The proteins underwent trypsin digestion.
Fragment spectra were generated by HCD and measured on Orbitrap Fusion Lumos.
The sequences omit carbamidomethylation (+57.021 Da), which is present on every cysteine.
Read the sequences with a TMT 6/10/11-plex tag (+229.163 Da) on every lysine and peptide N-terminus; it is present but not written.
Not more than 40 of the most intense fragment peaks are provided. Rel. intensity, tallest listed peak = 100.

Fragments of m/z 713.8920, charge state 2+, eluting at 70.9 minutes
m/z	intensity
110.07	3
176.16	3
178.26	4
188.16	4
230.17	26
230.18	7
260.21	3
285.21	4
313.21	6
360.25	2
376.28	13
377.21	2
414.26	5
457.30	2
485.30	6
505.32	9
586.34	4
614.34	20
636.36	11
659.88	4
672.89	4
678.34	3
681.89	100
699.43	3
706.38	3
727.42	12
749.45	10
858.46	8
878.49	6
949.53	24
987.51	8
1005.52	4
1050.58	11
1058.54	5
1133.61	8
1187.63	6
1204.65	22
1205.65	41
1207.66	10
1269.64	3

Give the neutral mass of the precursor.
The calculation (m/z − 1.00728) × 2 returns 1425.769 Da.

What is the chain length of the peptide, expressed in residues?
Residue count: 8.

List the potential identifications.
{"M(ox)TAEIMEK": 0.99}

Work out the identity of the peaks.
230.17 = intact tag | 376.28 = y1+ | 377.21 = b1+ | 414.26 = b2-CH4SO+ | 485.30 = b3-CH4SO+ | 505.32 = y2+ | 614.34 = b4-CH4SO+ | 636.36 = y3+ | 678.34 = b4+ | 681.89 = parent-CH4SO++ | 727.42 = b5-CH4SO+ | 749.45 = y4+ | 858.46 = b6-CH4SO+ | 878.49 = y5+ | 949.53 = y6+ | 987.51 = b7-CH4SO+ | 1050.58 = y7+

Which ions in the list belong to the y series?
y1, y2, y3, y4, y5, y6 and y7.

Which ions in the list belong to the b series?
b1 and b4.